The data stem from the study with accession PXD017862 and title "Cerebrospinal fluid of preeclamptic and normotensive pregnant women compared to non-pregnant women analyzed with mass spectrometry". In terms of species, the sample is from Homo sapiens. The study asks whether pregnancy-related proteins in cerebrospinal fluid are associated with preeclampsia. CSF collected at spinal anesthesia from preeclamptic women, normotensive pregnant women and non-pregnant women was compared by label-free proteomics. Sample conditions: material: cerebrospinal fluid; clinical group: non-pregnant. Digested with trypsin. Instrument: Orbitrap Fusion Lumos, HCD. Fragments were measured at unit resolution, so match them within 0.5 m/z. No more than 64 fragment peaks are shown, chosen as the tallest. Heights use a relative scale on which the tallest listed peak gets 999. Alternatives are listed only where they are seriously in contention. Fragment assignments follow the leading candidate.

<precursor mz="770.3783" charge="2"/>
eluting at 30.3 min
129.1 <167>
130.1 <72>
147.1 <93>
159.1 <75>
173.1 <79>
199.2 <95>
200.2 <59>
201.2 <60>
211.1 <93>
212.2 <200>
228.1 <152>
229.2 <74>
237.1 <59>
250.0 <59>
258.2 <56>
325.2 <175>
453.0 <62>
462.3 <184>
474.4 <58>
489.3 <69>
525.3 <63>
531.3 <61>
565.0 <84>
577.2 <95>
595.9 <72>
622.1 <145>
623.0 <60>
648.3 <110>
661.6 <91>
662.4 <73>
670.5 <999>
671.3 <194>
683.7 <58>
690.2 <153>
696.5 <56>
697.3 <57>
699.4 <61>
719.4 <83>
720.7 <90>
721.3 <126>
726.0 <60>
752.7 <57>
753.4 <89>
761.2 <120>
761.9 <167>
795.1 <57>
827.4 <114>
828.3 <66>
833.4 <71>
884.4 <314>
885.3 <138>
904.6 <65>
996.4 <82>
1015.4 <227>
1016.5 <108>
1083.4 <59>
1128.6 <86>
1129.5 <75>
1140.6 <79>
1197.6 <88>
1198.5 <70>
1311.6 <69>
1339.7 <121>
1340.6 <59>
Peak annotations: 577.2: y5, 690.2: y6 +L, 827.4: y7 +H, 884.4: y8 +G, 1015.4: y9 +M, 1128.6: y10 +L, 565.0: y10 2+, 622.1: y11 2+ +N, 1339.7: y12 +P, 670.5: y12 2+, 721.3: y13 2+ +T, 201.2: b2 +VT, 525.3: b5 +PNL, 833.4: b8-NH3, 173.1: a2, 761.2: parent-H2O 2+, 828.3: y7 isotope, 885.3: y8 isotope, 1016.5: y9 isotope, 1129.5: y10 isotope, 1340.6: y12 isotope
Sequence: VTPNLMGHLCGNQR, probability 99%
PTMs: none
Formula: C63H106N22O19S2
Theoretical neutral mass: 1538.7446 Da
Error: -1.7 ppm
Explained intensity: 46%
Bond coverage: 9 of 13
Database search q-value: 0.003
Protein: Extracellular matrix protein 1 (ECM1, Q16610)
Protein positions: 417-430
Protein's organism: Homo sapiens
Neutral mass: 1538.742 Da